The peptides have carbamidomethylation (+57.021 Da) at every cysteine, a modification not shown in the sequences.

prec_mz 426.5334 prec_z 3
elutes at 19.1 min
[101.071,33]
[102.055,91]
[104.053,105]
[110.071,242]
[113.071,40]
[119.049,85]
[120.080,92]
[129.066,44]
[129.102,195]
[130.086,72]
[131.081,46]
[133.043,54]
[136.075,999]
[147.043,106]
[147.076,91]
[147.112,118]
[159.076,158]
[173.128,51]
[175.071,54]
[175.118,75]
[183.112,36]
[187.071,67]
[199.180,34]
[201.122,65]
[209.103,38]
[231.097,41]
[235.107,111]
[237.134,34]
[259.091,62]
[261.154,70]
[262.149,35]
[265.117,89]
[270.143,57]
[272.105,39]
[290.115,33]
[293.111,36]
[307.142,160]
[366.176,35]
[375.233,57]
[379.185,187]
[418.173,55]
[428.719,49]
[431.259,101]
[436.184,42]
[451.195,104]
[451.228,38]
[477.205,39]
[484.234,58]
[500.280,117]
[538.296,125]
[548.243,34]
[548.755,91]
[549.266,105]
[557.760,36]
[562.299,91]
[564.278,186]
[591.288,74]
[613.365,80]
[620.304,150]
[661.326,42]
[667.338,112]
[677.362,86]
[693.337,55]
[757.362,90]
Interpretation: YEEVHALECK
Estimated confidence: 99%
Modified residues: only the fixed ones
Molecular formula: C55H84N14O19S
Calculated monoisotopic mass: 1276.5758 Da
Precursor mass error: +2.0 ppm
Matched intensity: 53%
Cleavages seen: 9 of 9
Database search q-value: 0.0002
Peptide ends: one end was not made by the enzyme
Stretches of unproven order: none
Assigned peaks: 102.055 = imm E, 110.071 = imm H, 129.102 = y1-H2O, 130.086 = y1-NH3, 133.043 = imm C(cam), 136.075 = imm Y, 147.112 = y1, 209.103 = internal-HA, 231.097 = internal-EE-CO, 237.134 = internal-VH, 259.091 = internal-EE, 265.117 = a2, 290.115 = y2-NH3, 293.111 = b2, 307.142 = y2, 366.176 = internal-EVH, 379.185 = y6²⁺, 418.173 = y3-H2O, 428.719 = y7²⁺, 436.184 = y3, 451.228 = internal-HALE, 484.234 = y8-H2O²⁺, 548.755 = y9-H2O²⁺, 549.266 = y4, 557.760 = y9²⁺, 620.304 = y5, 757.362 = y6

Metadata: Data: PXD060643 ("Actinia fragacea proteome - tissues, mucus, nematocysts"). Source species: Actinia fragacea. Sample conditions: extract: SDT buffer protein extract, trypsin digest. Cleavage enzyme: trypsin. Acquisition instrument: Q Exactive HF.